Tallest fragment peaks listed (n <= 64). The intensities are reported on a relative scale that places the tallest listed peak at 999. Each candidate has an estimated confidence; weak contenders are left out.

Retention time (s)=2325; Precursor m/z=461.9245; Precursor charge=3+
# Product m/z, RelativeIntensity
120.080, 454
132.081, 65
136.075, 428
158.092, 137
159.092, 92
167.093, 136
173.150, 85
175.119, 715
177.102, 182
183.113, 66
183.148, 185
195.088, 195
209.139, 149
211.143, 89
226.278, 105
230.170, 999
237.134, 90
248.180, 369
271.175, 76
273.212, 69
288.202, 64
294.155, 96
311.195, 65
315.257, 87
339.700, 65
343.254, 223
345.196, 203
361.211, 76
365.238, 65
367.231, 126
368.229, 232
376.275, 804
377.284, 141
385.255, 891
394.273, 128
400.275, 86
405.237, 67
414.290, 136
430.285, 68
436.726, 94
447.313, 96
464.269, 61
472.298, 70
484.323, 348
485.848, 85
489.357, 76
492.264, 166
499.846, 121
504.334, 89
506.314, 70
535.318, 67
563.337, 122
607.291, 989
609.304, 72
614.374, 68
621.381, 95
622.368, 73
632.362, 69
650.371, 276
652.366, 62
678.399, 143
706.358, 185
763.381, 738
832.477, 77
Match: (+229.16)-N(+0.98)FDVGHVPIR
Estimated probability: 99%
Mods: a TMT 6/10/11-plex tag on the N-terminus and deamidation on N1 | Monoisotopic mass: 1382.7509 Da | Backbone bonds with an ion: 9 of 9 | Protein's organism: Homo sapiens | Precursor neutral mass: 1382.752 Da
Explained peaks: 120.08 F immonium, 158.09 y1-NH3, 167.09 internal GH-CO, 175.12 y1, 183.15 internal PI-CO, 195.09 internal GH, 209.14 internal HV-CO, 211.14 internal PI, 230.17 tag ion, 237.13 internal HV, 271.18 y2-NH3, 288.20 y2, 294.16 internal VGH, 311.20 y5++, 345.20 b1, 368.23 y3-NH3, 385.26 y3, 464.27 a2, 484.32 y4, 492.26 b2, 607.29 b3, 621.38 y5, 678.40 y6, 706.36 b4, 763.38 b5

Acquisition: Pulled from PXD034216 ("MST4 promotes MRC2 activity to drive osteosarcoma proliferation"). This sample is of Homo sapiens origin. Sample details: strain: SaOS-2; material: osteosarcoma cells; tmt mix: MST4 overexpression and empty vector control, three replicates each. For digestion, trypsin was used. Mass spectrometer Orbitrap Fusion, fragmentation HCD.